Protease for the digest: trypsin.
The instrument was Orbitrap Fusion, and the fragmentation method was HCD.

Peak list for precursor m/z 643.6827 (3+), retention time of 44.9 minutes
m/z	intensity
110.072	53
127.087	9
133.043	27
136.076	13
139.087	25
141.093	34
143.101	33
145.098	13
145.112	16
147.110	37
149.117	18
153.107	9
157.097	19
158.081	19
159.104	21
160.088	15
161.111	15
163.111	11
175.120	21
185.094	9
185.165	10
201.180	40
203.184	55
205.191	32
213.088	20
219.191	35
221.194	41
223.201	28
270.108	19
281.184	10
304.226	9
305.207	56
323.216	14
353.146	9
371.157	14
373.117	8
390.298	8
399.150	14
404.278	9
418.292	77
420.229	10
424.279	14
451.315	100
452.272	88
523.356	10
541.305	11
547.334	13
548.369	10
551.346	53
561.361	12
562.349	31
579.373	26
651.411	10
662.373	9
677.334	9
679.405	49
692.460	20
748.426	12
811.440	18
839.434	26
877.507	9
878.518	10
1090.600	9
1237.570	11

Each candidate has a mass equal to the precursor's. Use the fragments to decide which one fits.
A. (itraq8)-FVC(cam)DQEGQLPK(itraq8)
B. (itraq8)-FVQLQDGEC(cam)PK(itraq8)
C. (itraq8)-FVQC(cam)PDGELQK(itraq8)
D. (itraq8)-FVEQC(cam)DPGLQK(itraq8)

C, sequence (itraq8)-FVQC(cam)PDGELQK(itraq8). b and y ion matches: 3 for A, 4 for B, 9 for C and 5 for D.

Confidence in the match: very high, 99%
Assignments: Imm-C(cam) = 133.043, int. PDG = 270.108, int. C(cam)PD = 373.117, int. PDGE = 399.150, a1 = 424.279, y1 = 451.315, a2 = 523.356, b2 = 551.346, y2-H2O = 561.361, y2-NH3 = 562.349, y2 = 579.373, a3 = 651.411, b3-NH3 = 662.373, b3 = 679.405, y3 = 692.460, a4 = 811.440, b4 = 839.434, y5 = 878.518, y7 = 1090.600, b8 = 1237.570